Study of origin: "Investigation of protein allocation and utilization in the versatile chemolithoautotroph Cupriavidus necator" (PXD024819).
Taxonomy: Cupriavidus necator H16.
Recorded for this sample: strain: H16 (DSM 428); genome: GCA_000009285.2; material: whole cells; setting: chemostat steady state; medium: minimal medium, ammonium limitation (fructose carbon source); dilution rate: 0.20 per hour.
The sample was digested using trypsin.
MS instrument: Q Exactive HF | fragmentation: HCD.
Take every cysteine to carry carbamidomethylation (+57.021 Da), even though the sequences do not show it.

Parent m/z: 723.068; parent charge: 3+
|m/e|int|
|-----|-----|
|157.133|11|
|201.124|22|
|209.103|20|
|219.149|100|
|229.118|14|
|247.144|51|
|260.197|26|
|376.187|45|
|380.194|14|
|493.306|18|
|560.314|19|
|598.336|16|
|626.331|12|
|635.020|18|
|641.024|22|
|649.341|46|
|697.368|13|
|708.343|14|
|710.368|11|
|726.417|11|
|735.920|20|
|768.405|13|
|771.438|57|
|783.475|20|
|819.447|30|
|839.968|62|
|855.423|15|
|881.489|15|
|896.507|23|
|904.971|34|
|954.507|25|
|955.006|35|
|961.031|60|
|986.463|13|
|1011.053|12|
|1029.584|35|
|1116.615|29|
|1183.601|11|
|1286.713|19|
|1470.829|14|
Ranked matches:
1. FVELHAAIWDVLREEVLK (confidence 0.99)
Modified residues: none | Share of listed intensity explained: 73% | Cleavages seen: 11 of 17 | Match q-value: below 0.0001 | Protein's organism: Cupriavidus necator | Order not shown by the fragments: F1-V2, W9-D10, V11-E15
Peak identities:
219.149,a_2
839.968,y_14++
961.031,y_16++
771.438,y_13++
247.144,b_2
376.187,b_3
955.006,b_16++ 13C
904.971,b_15++
260.197,y_2
954.507,b_16++
896.507,y_15++
201.124,internal-VE-CO
641.024,y_16+++
735.920,y_12++
209.103,internal-HA
1286.713,y_10
493.306,y_8++
598.336,a_5
881.489,b_8
229.118,internal-VE
1470.829,y_12
380.194,internal-ELH
697.368,b_6
768.405,b_7
626.331,b_5
1011.053,b_17++